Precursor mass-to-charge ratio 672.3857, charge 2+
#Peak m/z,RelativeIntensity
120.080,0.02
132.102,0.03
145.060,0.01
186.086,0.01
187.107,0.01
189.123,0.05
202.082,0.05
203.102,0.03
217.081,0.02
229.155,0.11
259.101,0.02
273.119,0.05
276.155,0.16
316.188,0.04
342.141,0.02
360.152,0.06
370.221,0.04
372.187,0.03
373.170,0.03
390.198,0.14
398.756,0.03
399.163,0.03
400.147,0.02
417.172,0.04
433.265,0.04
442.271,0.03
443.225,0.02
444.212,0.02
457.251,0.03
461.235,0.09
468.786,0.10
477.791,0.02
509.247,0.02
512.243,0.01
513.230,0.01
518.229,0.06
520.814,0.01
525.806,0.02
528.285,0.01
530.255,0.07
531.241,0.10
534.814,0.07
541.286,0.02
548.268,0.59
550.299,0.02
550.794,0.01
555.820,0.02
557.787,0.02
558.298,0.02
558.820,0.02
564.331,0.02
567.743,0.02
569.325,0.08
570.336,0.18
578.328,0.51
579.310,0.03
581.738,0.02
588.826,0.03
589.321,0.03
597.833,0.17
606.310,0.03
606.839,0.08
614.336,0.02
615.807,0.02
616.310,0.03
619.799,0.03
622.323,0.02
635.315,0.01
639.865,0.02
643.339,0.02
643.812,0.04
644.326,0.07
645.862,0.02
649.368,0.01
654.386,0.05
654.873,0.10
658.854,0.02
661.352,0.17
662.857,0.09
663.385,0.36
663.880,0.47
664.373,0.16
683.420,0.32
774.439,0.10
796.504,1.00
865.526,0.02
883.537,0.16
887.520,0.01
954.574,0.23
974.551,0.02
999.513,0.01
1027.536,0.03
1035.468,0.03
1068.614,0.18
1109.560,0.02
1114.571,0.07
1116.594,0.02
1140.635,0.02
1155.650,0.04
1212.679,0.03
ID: RNVSLLISANSGL [0.99]
Mods: none | Molecular formula: C57H102N18O19 | Calculated mass: 1342.7569 Da | Precursor error: -0.0 ppm | Explained intensity: 79% | Neutral mass: 1342.757 Da | Residues the ladder does not order: R1-V3
Annotated peaks:
ion	m/z
y1+	132.102
internal SG	145.060
internal AN	186.086
internal VS	187.107
y2+	189.123
internal NS	202.082
internal SAN	273.119
y3+	276.155
internal SANS	360.152
b3+	370.221
y4-H2O+	372.187
y4-NH3+	373.170
y4+	390.198
b7++	398.756
b8-H2O++	433.265
b8++	442.271
y5-H2O+	443.225
y5-NH3+	444.212
b4+	457.251
y5+	461.235
b9-H2O++	468.786
b9++	477.791
b10-H2O++	525.806
y6-H2O+	530.255
y6-NH3+	531.241
b10++	534.814
y6+	548.268
b11-H2O++	569.325
b5+	570.336
b11++	578.328
b12-H2O++	597.833
b12++	606.839
y7-H2O+	643.339
y7-NH3+	644.326
y7+	661.352
precursor-H2O++	663.385
precursor-H2O++ 13C	663.880
b6+	683.420
y8+	774.439
b7+	796.504
b8-H2O+	865.526
b8+	883.537
y9+	887.520
b9+	954.574
y10+	974.551
b10+	1068.614
b11+	1155.650
b12+	1212.679

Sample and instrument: Fragmentation: HCD. The sample consists of synthetic peptides.